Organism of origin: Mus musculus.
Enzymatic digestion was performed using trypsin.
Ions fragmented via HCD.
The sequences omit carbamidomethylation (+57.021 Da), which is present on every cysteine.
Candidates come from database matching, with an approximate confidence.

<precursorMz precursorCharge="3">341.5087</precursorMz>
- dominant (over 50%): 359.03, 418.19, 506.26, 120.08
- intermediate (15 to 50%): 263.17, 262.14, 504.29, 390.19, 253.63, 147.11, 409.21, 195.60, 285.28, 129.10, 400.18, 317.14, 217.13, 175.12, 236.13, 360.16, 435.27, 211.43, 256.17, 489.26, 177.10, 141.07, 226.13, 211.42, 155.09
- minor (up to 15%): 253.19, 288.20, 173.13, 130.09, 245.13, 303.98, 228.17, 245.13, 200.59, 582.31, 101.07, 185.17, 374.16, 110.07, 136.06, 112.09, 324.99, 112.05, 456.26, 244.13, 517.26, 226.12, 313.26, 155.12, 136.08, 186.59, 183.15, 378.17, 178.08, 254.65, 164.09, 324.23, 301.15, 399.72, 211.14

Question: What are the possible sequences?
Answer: RCTVPFDK - almost certain, 99%

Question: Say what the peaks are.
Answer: imm R-NH3 (112.09), imm F (120.08), y1-H2O (129.10), y1-NH3 (130.09), y1 (147.11), b3-H2O++ (200.59), y6+++ (236.13), y2-H2O (244.13), y4++ (253.63), y2 (262.14), b2 (317.14), int PFD (360.16), a3 (390.19), b3-H2O (400.18), y3 (409.21), b3 (418.19), a4 (489.26), y4 (506.26), b4 (517.26)